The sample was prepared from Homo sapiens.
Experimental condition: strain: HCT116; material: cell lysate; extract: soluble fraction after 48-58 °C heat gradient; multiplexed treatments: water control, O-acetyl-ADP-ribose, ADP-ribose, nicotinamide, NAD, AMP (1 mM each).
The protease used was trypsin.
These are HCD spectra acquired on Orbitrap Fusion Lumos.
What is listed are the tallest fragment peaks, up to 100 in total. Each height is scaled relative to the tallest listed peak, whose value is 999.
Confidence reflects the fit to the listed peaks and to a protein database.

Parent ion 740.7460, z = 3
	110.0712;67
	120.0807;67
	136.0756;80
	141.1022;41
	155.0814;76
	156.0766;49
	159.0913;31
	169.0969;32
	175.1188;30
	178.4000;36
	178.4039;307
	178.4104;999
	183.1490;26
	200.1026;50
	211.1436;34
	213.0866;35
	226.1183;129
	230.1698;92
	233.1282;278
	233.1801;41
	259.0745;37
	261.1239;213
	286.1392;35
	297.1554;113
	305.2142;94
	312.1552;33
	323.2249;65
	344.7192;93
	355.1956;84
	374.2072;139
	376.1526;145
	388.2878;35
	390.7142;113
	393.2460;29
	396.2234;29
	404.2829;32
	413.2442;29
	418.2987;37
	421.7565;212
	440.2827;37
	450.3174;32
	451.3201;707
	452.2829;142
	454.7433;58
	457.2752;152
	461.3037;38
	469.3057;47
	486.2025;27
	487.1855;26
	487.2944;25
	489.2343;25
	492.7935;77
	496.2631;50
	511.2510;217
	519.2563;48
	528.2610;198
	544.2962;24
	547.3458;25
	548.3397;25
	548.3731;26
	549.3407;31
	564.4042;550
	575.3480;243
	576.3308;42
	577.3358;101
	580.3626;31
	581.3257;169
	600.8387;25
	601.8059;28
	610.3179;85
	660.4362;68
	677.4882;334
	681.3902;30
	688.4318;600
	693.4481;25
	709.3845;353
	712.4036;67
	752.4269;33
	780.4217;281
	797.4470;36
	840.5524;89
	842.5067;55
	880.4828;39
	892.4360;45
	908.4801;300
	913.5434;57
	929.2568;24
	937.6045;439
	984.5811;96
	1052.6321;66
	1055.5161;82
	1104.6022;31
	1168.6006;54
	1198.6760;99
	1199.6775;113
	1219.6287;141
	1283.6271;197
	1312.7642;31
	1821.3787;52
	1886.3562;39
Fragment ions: 451.3201 -> y1, 564.4042 -> y2, 677.4882 -> y3, 840.5524 -> y4, 937.6045 -> y5, 469.3057 -> y5^2, 1052.6321 -> y6, 452.2829 -> b1, 581.3257 -> b2, 709.3845 -> b3, 780.4217 -> b4, 908.4801 -> b5, 1055.5161 -> b6, 1168.6006 -> b7, 1283.6271 -> b8, 1104.6022 -> b7-CH4SO, 1219.6287 -> b8-CH4SO, 681.3902 -> a3, 752.4269 -> a4, 880.4828 -> a5, 374.2072 -> internal-PYL, 376.1526 -> internal-M(ox)LD, 487.2944 -> internal-PYLI, 489.2343 -> internal-LDPY, 120.0807 -> imm. F, 136.0756 -> imm. Y, 305.2142 -> whole tag
First choice: (tmtpro)-FEQAQM(ox)LDPYLIK(tmtpro) (prob. 0.99)
Formula: C90[13C]14H164N18[15N]4O28S
Calculated mass: 2219.2157 Da
Share of listed intensity explained: 41%
Backbone bonds with an ion: 12 of 12
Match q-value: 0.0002
Protein: Anaphase-promoting complex subunit 7 (ANAPC7, Q9UJX3)
Observed mass: 2219.216 Da